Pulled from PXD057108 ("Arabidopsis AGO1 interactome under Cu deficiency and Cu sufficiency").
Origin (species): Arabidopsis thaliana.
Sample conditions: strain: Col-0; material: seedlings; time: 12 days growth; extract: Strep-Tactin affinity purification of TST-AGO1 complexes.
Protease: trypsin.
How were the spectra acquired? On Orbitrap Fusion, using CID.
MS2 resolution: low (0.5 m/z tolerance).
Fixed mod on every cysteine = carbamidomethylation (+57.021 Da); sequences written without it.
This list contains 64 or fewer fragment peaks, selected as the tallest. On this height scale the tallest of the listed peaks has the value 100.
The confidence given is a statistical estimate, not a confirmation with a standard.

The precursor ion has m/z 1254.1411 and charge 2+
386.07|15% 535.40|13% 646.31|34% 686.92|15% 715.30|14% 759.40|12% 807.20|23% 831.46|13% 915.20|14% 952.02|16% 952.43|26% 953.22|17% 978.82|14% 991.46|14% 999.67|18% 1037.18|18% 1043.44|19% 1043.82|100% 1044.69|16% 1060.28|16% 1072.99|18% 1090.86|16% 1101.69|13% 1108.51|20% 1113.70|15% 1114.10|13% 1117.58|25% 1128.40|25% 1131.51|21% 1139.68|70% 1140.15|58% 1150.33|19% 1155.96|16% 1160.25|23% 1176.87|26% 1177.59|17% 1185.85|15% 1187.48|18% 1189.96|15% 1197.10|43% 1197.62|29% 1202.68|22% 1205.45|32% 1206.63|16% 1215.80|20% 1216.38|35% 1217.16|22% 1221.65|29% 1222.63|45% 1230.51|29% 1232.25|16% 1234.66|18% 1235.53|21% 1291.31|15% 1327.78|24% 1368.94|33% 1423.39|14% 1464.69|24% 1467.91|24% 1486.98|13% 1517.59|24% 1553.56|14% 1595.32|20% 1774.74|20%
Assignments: [(646.31, "y6"), (759.40, "y7 +I"), (1043.82, "y10 +GQV"), (1368.94, "y13 +LPD"), (952.43, "y17^2"), (1160.25, "y21^2"), (1139.68, "b10"), (1464.69, "b13 +LPD"), (715.30, "b7-H2O"), (1234.66, "b11-H2O"), (1044.69, "y10 iso1")]
Ranked matches:
1. TSSSIEKNYELPDGQVITIGAER - fairly high
Modifications: none; Theoretical neutral mass: 2506.2551 Da; Error: +5.0 ppm